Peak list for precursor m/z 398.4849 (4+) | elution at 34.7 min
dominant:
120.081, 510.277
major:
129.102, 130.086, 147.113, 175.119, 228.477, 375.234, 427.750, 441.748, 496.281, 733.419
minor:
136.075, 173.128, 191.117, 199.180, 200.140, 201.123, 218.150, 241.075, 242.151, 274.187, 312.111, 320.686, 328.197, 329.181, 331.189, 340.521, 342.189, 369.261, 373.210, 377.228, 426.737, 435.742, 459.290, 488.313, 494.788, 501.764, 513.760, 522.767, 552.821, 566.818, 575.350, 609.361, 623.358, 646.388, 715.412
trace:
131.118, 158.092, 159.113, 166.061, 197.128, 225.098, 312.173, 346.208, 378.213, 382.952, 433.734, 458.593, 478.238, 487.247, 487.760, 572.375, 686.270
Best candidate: RGAGAARLEHLLQAK 99%
PTMs: none
Elemental formula: C68H119N25O19
Calculated mass: 1589.9114 Da
Precursor mass error: -0.6 ppm
Backbone bonds with an ion: 9 of 14
From protein: Centrosomal protein of 131 kDa (CEP131, Q9UPN4)
Residues: 286-300
Neutral mass: 1589.910 Da
Order not shown by the fragments: R1-G4, A5-R7
Fragment annotation: b10(2+) = 510.28, b9(2+) = 441.75, y1-H2O = 129.10, y1 = 147.11, y1-NH3 = 130.09, b11(2+) = 566.82, y2 = 218.15, b10(3+) = 340.52, y4 = 459.29, b12(2+) = 623.36, y3-NH3 = 329.18, y3-H2O = 328.20, b8(2+) = 377.23, b7(2+) = 320.69, b4 = 342.19, b10-NH3(2+) = 501.76, y2-H2O = 200.14, y2-NH3 = 201.12, y3 = 346.21, y5 = 572.38, b13(3+) = 458.59, b7-NH3(2+) = 312.17, b11(3+) = 378.21
Probable co-eluting peptide: FACHSASLTVR/3 at m/z 397.87, with y1 = 175.12, y2 = 274.19, y3 = 375.23, y5 = 575.35, y6 = 646.39, y7 = 733.42

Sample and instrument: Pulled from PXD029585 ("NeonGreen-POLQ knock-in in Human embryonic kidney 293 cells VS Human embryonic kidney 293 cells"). organism=Homo sapiens. Sample conditions: strain: HEK-293T; material: nuclear extract; extract: mNeonGreen-Trap immunoprecipitation. Enzymatic digestion was performed using trypsin. Measured on Orbitrap Exploris 480 (HCD).